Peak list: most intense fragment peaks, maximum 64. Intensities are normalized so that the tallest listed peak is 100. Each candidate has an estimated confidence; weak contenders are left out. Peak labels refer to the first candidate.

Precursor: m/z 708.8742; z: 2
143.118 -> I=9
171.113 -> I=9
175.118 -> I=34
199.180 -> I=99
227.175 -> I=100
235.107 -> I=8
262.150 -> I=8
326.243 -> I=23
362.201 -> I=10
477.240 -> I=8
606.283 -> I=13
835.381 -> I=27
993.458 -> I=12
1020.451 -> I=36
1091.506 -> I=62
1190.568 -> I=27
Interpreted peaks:
y1 +R: 175.118
y2 +S: 262.150
y4 +NT: 477.240
y5 +E: 606.283
y7 +TQ: 835.381
y9 +GQ: 1020.451
y10 +A: 1091.506
y11 +V: 1190.568
b2 +LI: 227.175
b3 +V: 326.243
a2: 199.180
int VA-CO: 143.118
int VA: 171.113
Peptide: LIVAGQTQENTSR (confidence 0.99)
Modifications: none | Theoretical neutral mass: 1415.7369 Da | Precursor mass error: -2.1 ppm | Share of listed intensity explained: 94% | Bonds covered: 8 of 12 | Order not shown by the fragments: G5-Q6, T7-Q8, N10-T11

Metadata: Sample source (organism): Glycine max. Conditions of this sample: material: leaf; setting: growth chamber, vermiculite; time: 28 days after planting. The digestion used trypsin. Instrument | Q Exactive HF.